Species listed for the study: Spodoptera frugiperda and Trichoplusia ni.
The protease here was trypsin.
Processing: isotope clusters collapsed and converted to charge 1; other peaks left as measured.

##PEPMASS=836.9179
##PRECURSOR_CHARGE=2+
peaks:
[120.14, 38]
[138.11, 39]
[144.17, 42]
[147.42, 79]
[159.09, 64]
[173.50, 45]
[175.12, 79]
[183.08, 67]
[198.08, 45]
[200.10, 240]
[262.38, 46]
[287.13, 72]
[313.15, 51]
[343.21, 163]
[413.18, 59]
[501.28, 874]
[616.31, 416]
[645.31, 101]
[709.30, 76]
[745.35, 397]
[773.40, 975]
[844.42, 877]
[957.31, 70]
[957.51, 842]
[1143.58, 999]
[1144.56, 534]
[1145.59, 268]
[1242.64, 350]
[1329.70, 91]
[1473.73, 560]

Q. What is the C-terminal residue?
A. Arginine (R).

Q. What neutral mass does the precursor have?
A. Applying (m/z − 1.00728) × 2 yields 1671.821 Da.

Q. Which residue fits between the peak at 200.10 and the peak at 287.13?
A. With a residue mass of 87.03, serine (S) matches the gap of 87.03.

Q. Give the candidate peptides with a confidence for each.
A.
1) AQSGSVWIVEN(deam)GTPAR, probability 0.99

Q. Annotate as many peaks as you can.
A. {"y1+": 175.12, "y3+": 343.21, "y5+": 501.28, "y6+": 616.31, "y7+": 745.35, "y8+": 844.42, "y9+": 957.51, "y10+": 1143.58, "y11+": 1242.64, "y12+": 1329.70, "y14+": 1473.73, "b2+": 200.10, "b3+": 287.13, "b2-NH3+": 183.08, "b5-H2O+": 413.18, "W immonium": 159.09}

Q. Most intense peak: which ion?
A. The peak at m/z 1143.58 is y10+: the last 10 residues (WIVENGTPAR), charge 1+.